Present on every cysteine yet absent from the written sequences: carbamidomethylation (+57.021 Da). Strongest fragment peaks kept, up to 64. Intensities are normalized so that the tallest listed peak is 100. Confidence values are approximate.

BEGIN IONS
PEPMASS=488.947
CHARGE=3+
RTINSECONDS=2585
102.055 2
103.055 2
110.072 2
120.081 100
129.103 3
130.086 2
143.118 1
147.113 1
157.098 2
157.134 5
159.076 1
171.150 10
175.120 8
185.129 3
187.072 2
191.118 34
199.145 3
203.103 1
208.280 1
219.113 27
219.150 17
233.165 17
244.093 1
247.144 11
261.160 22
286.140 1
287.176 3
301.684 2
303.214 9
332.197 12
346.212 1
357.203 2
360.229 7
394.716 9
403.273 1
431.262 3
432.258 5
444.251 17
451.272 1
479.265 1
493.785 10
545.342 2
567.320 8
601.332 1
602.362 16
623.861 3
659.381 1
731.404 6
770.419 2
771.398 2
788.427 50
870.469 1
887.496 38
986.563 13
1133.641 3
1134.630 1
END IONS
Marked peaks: 175.120 -> y(1) +R, 303.214 -> y(2) +K, 432.258 -> y(3) +E, 545.342 -> y(4) +I, 602.362 -> y(5) +G, 301.684 -> y(5)++, 731.404 -> y(6) +E, 788.427 -> y(7) +G, 394.716 -> y(7)++, 887.496 -> y(8) +V, 444.251 -> y(8)++, 986.563 -> y(9) +V, 493.785 -> y(9)++, 1133.641 -> y(10) +F, 567.320 -> y(10)++, 623.861 -> y(11)++ +L, 659.381 -> y(12)++ +A, 219.113 -> b(2) +FA, 332.197 -> b(3) +L, 479.265 -> b(4) +F, 357.203 -> y(6)-H2O++, 770.419 -> y(7)-H2O, 771.398 -> y(7)-NH3, 870.469 -> y(8)-NH3, 191.118 -> a(2), 451.272 -> a(4), 129.103 -> int. VG-CO, 157.098 -> int. VG, 157.134 -> int. AL-CO, 159.076 -> int. GE-CO, 171.150 -> int. VV-CO, 185.129 -> int. AL, 187.072 -> int. GE, 199.145 -> int. VV, 219.150 -> int. FV-CO, 233.165 -> int. LF-CO, 244.093 -> int. GEG, 247.144 -> int. FV, 261.160 -> int. LF, 286.140 -> int. VGE, 346.212 -> int. FVV, 360.229 -> int. LFV, 431.262 -> int. ALFV, 102.055 -> imm. E, 120.081 -> imm. F
ID: FALFVVGEGIEKR
P(correct): 0.99
Modifications: none; Calculated mass: 1463.8136 Da; Explained intensity: 97%; Bonds covered: 12 of 12; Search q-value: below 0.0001; Order not fixed by the main ion series: none

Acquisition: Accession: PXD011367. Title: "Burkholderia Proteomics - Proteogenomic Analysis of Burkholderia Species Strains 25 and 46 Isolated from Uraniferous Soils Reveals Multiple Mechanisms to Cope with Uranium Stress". Source organism: Burkholderia sp. H5.7(2011). Sample details: strain: SRS-46; genome: SAMN08567954; material: cells; treatment: untreated (no uranium); dose: 0 µM uranium; time: 1 day; medium: 4 M medium with 0.04% yeast extract. Protease for the digest: trypsin. The peptides were measured on Q Exactive.